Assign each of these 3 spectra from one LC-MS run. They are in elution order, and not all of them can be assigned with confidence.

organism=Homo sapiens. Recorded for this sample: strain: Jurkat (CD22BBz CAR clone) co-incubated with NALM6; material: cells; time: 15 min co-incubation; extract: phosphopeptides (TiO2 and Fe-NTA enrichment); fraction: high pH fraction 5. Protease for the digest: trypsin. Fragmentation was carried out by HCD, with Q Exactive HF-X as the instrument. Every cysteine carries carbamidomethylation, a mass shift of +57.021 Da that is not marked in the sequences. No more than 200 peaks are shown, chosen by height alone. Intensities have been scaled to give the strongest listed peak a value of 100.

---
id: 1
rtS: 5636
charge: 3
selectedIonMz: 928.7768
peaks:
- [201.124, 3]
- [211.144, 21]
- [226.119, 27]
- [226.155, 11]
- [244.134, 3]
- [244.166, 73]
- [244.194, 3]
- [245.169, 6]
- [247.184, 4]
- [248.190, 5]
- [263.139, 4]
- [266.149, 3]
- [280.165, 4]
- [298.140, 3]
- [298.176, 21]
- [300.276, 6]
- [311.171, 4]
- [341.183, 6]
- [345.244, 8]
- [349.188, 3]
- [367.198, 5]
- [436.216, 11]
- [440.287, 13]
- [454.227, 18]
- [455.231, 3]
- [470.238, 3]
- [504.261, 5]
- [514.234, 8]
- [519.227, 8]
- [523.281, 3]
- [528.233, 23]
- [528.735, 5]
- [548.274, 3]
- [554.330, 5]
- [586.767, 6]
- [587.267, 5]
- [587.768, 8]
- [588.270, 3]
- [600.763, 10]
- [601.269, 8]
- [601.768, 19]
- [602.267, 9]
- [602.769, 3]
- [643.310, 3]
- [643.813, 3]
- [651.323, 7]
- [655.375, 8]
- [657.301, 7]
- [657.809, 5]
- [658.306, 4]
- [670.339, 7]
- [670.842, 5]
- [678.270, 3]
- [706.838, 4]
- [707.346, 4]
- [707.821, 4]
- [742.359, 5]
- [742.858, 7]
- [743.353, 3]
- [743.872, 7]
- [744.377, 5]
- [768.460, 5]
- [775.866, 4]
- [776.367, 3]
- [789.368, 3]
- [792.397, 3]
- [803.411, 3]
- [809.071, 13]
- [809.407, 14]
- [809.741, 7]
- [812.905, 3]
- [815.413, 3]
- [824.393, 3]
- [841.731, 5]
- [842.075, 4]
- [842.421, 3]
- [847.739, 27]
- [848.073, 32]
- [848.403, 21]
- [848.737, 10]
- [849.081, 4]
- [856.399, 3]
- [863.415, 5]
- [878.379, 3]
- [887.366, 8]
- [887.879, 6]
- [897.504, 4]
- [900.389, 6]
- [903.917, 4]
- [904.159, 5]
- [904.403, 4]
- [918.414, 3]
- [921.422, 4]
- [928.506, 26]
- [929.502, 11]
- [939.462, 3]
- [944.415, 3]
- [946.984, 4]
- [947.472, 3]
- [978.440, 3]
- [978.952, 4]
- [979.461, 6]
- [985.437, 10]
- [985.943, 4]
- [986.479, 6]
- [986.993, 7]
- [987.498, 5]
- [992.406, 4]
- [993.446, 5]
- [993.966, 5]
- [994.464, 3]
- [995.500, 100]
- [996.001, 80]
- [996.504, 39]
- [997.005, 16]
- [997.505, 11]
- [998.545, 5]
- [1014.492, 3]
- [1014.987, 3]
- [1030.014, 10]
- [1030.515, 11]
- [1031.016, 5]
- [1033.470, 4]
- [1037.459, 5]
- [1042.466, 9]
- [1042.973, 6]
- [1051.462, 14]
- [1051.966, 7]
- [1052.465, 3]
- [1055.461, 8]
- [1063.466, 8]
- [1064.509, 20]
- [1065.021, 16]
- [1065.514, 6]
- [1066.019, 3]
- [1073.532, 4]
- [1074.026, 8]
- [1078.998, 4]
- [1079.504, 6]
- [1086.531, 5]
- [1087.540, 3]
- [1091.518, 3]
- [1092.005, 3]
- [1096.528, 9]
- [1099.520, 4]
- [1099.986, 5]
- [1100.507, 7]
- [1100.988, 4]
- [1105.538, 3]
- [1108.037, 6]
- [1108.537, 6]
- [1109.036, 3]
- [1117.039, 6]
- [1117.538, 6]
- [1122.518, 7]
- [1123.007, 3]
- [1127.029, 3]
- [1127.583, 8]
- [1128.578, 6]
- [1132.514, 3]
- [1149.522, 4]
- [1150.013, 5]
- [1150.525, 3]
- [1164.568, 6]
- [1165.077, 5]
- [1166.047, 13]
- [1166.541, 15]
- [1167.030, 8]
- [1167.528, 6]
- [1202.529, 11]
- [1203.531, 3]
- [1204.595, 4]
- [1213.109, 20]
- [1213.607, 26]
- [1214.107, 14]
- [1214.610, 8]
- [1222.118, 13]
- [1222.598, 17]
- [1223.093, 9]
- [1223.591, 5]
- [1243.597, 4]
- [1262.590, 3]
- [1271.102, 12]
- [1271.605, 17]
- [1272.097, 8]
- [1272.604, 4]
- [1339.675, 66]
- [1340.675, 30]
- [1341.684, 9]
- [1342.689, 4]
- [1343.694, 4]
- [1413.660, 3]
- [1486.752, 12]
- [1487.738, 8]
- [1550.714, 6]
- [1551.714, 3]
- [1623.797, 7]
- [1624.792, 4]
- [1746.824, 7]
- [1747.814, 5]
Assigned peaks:
995.50: y18++
996.00: y18++ iso1
244.17: y2+
1339.68: y12+
996.50: y18++ iso2
848.07: y23+++ iso1
1340.68: y12+ iso1
847.74: y23+++
226.12: b3-H2O+
211.14: internal PL
298.18: internal PLS
848.40: y23+++ iso2
1271.61: b24++ iso1
997.01: y18++ iso3
1166.54: y21++ iso1
1166.05: y21++
440.29: y4+
1222.12: y23-H3PO4++
1271.10: b24++
1486.75: y13+
226.16: y2-H2O+
1030.52: y19-H3PO4++ iso1
848.74: y23+++ iso3
1030.01: y19-H3PO4++
1042.47: b11-H2O+
1341.68: y12+ iso2
1074.03: y20-H3PO4++ iso1
655.38: y6+
1127.58: y10+
1272.10: b24++ iso2
743.87: y13++
670.34: y12++
651.32: internal PPATHF
1122.52: y20++
1623.80: y14+
986.48: y18-H2O++
245.17: y2+ iso1
1128.58: y10+ iso1
1117.54: y21-H3PO4++ iso1
1117.04: y21-H3PO4++
341.18: b4+
1079.50: y19++ iso1
998.55: y9+
504.26: internal PPATH
744.38: y13++ iso1
554.33: y5+
367.20: internal PPAT
1031.02: y19-H3PO4++ iso2
768.46: y7+
670.84: y12++ iso1
946.98: y17++
1272.60: b24++ iso3
1342.69: y12+ iso3
1624.79: y14+ iso1
1079.00: y19++
280.17: internal PLS-H2O
311.17: internal NPV
1073.53: y20-H3PO4++
897.50: y8+
944.42: b18++
244.13: b3+
803.41: y14-H2O++
201.12: internal LS
266.15: internal PPA
1262.59: b24-NH3++
523.28: b6-H2O+
First choice: GSVPLSSS[Phospho]PPATHFPDETEITNPVPK, 0.99
Modified residues: phosphorylation on S8; Molecular formula: C120H187N30O44P; Theoretical neutral mass: 2783.3055 Da; Error: +1.1 ppm

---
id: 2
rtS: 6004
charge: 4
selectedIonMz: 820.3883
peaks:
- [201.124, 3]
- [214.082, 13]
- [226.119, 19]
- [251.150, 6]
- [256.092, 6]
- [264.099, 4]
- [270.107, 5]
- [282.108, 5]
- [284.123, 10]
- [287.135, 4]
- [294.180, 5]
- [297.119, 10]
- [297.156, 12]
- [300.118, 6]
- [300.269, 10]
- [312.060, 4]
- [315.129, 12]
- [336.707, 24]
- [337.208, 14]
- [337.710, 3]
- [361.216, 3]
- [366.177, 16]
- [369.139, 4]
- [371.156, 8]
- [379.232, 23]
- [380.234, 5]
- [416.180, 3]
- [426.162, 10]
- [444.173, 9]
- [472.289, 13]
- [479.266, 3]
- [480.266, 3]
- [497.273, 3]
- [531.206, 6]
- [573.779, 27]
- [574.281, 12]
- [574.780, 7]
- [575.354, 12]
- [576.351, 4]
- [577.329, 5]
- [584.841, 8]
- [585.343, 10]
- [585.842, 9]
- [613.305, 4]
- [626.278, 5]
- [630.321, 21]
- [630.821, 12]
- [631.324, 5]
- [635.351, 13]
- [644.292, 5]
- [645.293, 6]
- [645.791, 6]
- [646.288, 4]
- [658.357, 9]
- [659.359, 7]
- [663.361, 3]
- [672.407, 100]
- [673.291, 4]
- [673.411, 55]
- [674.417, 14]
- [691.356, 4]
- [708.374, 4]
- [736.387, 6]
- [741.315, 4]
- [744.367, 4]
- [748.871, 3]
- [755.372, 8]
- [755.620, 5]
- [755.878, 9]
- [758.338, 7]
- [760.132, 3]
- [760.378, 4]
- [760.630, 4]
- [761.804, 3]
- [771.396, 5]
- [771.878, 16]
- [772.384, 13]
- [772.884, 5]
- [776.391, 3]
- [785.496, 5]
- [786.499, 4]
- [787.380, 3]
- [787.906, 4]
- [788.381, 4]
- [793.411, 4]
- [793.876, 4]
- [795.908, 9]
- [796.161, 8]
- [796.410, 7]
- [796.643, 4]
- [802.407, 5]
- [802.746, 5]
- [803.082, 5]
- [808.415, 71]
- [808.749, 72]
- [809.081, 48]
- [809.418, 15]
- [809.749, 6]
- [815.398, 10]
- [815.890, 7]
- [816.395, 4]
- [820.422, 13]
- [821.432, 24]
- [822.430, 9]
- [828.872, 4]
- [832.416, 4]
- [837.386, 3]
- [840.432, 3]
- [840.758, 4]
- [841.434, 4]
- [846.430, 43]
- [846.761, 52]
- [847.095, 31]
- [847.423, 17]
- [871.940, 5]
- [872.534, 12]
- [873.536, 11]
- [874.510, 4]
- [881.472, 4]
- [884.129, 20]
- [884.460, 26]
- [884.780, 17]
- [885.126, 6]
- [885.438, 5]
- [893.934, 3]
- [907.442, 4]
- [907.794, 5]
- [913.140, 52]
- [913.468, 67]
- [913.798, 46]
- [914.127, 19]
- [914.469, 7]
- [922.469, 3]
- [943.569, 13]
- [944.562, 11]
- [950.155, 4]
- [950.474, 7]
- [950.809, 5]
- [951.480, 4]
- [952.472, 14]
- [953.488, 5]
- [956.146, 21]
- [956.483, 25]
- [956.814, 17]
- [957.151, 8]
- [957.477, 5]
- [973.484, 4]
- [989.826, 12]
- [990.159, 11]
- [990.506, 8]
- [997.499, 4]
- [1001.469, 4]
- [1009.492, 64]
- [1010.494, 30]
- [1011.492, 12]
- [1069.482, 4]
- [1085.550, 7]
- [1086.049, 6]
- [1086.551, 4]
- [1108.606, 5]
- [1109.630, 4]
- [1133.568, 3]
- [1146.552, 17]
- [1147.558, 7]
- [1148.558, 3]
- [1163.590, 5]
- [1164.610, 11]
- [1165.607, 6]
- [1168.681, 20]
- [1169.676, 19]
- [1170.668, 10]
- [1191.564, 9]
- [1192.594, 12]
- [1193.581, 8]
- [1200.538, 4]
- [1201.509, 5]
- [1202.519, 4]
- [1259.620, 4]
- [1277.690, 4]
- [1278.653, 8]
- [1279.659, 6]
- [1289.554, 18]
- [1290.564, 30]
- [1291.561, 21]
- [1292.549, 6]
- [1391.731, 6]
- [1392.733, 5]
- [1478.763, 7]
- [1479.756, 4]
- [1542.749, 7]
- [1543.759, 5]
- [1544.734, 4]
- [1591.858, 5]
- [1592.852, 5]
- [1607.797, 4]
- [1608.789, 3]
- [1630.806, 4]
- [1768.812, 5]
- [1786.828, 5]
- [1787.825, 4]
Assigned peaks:
808.75: y21+++ iso1
808.42: y21+++
913.47: y24+++ iso1
1009.49: y8+
913.14: y24+++
846.76: y22+++ iso1
809.08: y21+++ iso2
913.80: y24+++ iso2
846.43: y22+++
847.10: y22+++ iso2
1010.49: y8+ iso1
573.78: y9++
884.46: y23+++ iso1
956.48: y25+++ iso1
956.15: y25+++
630.32: y10++
884.13: y23+++
914.13: y24+++ iso3
226.12: internal PQ
1146.55: y9+
847.42: y22+++ iso3
956.81: y25+++ iso2
771.88: y13++
366.18: internal DLH
809.42: y21+++ iso3
952.47: y7+
472.29: y4+
635.35: y5+
772.38: y13++ iso1
214.08: b3-H3PO4+
1011.49: y8+ iso2
574.28: y9++ iso1
315.13: b4-H3PO4+
630.82: y10++ iso1
989.83: y26+++
990.16: y26+++ iso1
815.40: y14++
284.12: internal PAD
444.17: b5-H3PO4+
957.15: y25+++ iso3
371.16: internal SPAD
1542.75: y13+
1147.56: y9+ iso1
1085.55: y19++
574.78: y9++ iso2
758.34: b8-H3PO4+
251.15: internal LH
1086.05: y19++ iso1
531.21: b6-H3PO4+
1163.59: y20++
871.94: y15++
1543.76: y13+ iso1
772.88: y13++ iso2
631.32: y10++ iso2
644.29: b7-H3PO4+
1086.55: y19++ iso2
312.06: b3+
922.47: y16++
776.39: b15-H3PO4++
1148.56: y9+ iso2
201.12: internal SL
First choice: S[Phospho]GSTESLNPRPQTTISPADLHGMWYPTVR, 0.35; or SGS[Phospho]TESLNPRPQTTISPADLHGMWYPTVR, 0.30; or SGSTES[Phospho]LNPRPQTTISPADLHGMWYPTVR, 0.25; or SGST[Phospho]ESLNPRPQTTISPADLHGMWYPTVR, 0.05
Same sequence; the site is what is uncertain.

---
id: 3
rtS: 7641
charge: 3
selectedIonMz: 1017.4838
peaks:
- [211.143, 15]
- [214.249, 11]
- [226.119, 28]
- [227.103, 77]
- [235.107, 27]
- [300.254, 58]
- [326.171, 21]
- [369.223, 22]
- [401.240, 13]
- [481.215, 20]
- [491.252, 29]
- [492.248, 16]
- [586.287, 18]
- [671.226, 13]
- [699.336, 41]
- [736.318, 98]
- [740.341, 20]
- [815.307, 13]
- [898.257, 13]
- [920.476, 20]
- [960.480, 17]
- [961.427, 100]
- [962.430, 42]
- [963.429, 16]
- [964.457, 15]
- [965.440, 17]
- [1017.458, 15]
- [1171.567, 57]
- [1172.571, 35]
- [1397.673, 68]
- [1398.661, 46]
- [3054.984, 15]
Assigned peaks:
961.43: y8+
736.32: y6+
227.10: internal PE
1397.67: y12+
1171.57: y10+
962.43: y8+ iso1
699.34: y12++
1172.57: y10+ iso1
226.12: internal PQ
235.11: a2+
326.17: internal VPE
481.22: y8++
920.48: b9+
586.29: y10++
963.43: y8+ iso2
211.14: internal PL
401.24: internal LSSL
First choice: DFSGLSSLLLEQS[Phospho]PVPEPLPQPDFDDK, 0.55